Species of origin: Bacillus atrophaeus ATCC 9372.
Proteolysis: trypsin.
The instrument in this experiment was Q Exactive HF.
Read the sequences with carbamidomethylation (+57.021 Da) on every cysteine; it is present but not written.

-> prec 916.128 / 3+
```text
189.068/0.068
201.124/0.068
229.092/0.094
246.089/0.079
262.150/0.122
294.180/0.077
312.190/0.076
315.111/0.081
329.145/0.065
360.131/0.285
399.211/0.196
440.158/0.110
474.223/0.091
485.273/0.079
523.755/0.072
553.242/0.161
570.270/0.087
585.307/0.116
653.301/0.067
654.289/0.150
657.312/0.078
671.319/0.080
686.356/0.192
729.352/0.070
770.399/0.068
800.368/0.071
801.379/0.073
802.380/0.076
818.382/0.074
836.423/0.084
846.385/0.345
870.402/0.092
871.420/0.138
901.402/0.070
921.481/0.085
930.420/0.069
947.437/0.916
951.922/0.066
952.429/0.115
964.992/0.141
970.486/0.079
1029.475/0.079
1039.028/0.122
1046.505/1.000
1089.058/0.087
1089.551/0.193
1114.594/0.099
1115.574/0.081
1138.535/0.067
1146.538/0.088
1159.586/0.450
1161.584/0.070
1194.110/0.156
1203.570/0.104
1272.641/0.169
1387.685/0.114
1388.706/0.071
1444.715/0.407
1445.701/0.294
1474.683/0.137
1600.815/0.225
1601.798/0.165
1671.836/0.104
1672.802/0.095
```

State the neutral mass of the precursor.
M = (m/z − 1.00728) × 3 = 2745.362 Da.

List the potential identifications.
MGGNPLTFSGLAGVGDLIVTCTSVHSR [0.99]

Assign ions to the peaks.
b2 at 189.068, int. VT at 201.124, int. GGN at 229.092, b3 at 246.089, y2 at 262.150, int. PLT-H2O at 294.180, int. PLT at 312.190, int. GVGD at 329.145, b4 at 360.131, y3 at 399.211, b5-NH3 at 440.158, y8^2 at 474.223, y9^2 at 523.755, b6-NH3 at 553.242, b6 at 570.270, y5 at 585.307, b7-H2O at 653.301, b7-NH3 at 654.289, b7 at 671.319, y6 at 686.356, b8-H2O at 800.368, b8 at 818.382, y16^2 at 836.423, y7 at 846.385, y18^2 at 921.481, y8-NH3 at 930.420, y8 at 947.437, y19^2 at 964.992, y9-NH3 at 1029.475, y9 at 1046.505, y21^2 at 1089.058, y21^2 13C at 1089.551, y10 at 1159.586, y23^2 at 1194.110, b13 at 1203.570, y12 at 1387.685, y13 at 1444.715, b16 at 1474.683, y15 at 1600.815, y16 at 1671.836

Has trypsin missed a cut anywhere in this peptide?
Missed cleavages: none.

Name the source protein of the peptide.
Glycerol-3-phosphate dehydrogenase [NAD(P)+] (gpsA, A0ABM5LY45), residues 230 to 256.

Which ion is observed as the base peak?
The annotation at m/z 1046.505 is y9, which stands for the last 9 residues (VTCTSVHSR), charge 1+.

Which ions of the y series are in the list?
y2, y3, y5, y6, y7, y8, y9, y10, y12, y13, y15, y16, y18, y19, y21 and y23.